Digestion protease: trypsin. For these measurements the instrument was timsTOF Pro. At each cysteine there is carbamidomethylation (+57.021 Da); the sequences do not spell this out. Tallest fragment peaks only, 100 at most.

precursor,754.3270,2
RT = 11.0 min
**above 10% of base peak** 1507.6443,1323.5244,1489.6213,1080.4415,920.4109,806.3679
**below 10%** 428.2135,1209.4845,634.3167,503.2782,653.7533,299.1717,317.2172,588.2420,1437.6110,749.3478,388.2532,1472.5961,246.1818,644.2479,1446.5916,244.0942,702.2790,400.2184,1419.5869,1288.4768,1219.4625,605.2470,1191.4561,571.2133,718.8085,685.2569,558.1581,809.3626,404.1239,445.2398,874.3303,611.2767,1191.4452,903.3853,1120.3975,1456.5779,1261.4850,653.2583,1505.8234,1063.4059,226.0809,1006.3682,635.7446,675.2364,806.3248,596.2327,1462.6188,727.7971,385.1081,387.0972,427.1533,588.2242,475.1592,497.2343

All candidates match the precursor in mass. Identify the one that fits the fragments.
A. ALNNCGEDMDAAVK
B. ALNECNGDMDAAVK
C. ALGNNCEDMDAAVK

Option B.

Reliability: 99%
Assignments:
226.0809  int. NE-H2O
244.0942  int. NE
246.1818  y2
299.1717  b3
317.2172  y3
388.2532  y4
400.2184  a4
404.1239  int. NEC
428.2135  b4
503.2782  y5
571.2133  b5-NH3
588.2420  b5
596.2327  y11-H2O^2+
605.2470  y11^2+
634.3167  y6
653.2583  y12-H2O^2+
653.7533  y12-NH3^2+
685.2569  b6-NH3
702.2790  b6
718.8085  y13^2+
749.3478  y7
806.3679  y8
874.3303  b8
903.3853  y9-NH3
920.4109  y9
1063.4059  y10-NH3
1080.4415  y10
1120.3975  b10
1191.4452  b11
1209.4845  y11
1323.5244  y12
1419.5869  y13-NH3
1507.6443  precursor